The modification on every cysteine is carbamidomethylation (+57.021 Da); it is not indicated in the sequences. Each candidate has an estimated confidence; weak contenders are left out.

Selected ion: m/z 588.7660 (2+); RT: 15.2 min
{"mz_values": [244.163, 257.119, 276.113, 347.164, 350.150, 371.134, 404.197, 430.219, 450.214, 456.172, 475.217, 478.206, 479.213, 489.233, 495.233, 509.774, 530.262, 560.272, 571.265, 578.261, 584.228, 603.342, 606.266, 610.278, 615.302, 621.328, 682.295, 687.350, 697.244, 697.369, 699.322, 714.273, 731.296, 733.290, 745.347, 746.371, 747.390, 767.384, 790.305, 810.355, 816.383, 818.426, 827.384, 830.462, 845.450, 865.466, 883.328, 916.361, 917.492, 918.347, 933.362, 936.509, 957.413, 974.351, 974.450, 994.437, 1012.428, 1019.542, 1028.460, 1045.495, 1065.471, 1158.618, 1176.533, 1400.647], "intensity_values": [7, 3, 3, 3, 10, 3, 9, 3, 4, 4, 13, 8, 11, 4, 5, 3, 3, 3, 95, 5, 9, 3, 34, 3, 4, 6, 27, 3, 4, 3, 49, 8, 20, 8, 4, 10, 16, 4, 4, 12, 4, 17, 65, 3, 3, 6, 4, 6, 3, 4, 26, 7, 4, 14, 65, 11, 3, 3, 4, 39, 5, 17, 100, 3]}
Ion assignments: 244.163 is y2 | 571.265 is y5 | 699.322 is y6 | 827.384 is y7 | 974.450 is y8 | 1045.495 is y9 | 350.150 is b3 | 478.206 is b4 | 606.266 is b5 | 933.362 is b8 | 682.295 is y6-NH3 | 810.355 is y7-NH3 | 957.413 is y8-NH3 | 479.213 is y8-NH3++ | 1028.460 is y9-NH3 | 450.214 is a4
Best match: MAFQQPDDPK
Conf.: very strong, 99%
Calculated monoisotopic mass: 1175.5281 Da | From protein: WSC domain-containing protein (PDIGIT_LOCUS10898, A0A9W4UP33) | Position in protein: 398-407 | Protein's organism: Periconia digitata | Termini: one end was not made by the enzyme

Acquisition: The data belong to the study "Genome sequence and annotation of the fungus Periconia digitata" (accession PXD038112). The sample derives from Periconia digitata. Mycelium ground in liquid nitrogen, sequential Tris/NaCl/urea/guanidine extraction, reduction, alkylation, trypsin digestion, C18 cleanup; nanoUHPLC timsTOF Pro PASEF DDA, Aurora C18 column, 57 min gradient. Experimental condition: strain: Y3 (CNCM I-4278); material: mycelium. Protein cleavage by trypsin. Instrument for these spectra: timsTOF Pro.